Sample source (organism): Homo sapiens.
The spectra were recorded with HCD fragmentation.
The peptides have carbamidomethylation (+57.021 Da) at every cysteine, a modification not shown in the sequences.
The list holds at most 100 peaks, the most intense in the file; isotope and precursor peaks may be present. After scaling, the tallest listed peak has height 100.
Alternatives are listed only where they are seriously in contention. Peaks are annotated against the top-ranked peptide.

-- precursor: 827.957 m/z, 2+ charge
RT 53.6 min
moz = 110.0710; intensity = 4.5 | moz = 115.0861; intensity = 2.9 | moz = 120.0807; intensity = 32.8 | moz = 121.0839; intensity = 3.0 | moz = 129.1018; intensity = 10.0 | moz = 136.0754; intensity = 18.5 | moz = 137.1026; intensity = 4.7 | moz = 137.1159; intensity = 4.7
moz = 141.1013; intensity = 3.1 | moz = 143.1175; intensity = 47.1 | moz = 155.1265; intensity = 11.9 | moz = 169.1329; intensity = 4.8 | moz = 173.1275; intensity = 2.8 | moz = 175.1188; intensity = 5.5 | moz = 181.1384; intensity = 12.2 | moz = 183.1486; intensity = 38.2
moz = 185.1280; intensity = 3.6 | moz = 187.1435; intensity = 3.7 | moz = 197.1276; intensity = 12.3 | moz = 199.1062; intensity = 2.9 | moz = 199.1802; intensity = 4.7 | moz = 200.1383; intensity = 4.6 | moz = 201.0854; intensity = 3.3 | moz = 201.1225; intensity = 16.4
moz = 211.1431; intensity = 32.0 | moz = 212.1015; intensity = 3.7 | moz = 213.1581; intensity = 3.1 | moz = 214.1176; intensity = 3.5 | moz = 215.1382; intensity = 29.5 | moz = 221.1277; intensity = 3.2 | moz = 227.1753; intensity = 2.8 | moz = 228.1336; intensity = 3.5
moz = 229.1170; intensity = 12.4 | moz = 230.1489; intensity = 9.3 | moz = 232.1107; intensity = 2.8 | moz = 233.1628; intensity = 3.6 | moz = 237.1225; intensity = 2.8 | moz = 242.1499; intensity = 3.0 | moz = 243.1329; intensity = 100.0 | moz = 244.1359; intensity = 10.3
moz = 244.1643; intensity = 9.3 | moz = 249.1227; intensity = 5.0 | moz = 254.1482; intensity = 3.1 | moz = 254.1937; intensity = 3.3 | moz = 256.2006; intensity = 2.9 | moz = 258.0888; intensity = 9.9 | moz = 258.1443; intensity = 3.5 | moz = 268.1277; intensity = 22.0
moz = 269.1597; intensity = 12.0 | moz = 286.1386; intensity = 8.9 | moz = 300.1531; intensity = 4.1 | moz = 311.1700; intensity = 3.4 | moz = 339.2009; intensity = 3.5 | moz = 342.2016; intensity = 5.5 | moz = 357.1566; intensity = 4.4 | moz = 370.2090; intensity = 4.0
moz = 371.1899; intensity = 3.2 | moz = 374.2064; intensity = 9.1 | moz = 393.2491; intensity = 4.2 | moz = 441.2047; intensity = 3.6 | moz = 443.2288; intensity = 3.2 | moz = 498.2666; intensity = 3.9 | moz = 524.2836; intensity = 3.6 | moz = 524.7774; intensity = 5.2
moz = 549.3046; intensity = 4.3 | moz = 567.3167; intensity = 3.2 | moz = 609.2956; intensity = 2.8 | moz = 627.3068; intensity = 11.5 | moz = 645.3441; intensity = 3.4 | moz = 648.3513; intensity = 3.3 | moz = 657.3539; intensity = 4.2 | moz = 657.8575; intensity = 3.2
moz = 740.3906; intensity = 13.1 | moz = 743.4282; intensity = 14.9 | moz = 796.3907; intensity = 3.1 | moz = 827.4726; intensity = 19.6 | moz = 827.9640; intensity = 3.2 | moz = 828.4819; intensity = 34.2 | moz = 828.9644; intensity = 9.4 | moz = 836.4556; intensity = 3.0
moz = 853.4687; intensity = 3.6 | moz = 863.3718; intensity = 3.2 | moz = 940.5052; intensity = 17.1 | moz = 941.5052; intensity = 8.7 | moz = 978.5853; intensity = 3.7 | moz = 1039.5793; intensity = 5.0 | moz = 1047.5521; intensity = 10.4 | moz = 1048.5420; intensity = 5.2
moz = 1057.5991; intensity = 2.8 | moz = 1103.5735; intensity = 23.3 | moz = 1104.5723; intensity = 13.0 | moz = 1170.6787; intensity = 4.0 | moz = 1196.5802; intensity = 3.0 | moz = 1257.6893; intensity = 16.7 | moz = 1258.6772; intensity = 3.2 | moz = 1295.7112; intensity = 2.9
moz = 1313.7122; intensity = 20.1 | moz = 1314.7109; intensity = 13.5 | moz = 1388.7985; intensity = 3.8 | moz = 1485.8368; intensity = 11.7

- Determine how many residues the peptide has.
  Its length is 14 residues.

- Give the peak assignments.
    269.16 y2
  370.21 y3
  498.27 y4
  627.31 y5
  740.39 y6
  853.47 y7
  940.51 y8
  1103.57 y9
  1313.71 y11
  657.35 y11(2+)
  243.13 b2
  342.20 b3
  609.30 y5-H2O
  836.46 y7-NH3
  1295.71 y11-H2O
  648.35 y11-H2O(2+)
  215.14 a2
  371.19 LEQ internal
  374.21 PLY internal
  110.07 H immonium
  136.08 Y immonium
  244.14 b2 iso1
  657.86 y11(2+) iso1
  941.51 y8 iso1
  1104.57 y9 iso1
  1314.71 y11 iso1

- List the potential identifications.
  IEVPLYSLLEQTHL
Match confidence: confident, 99%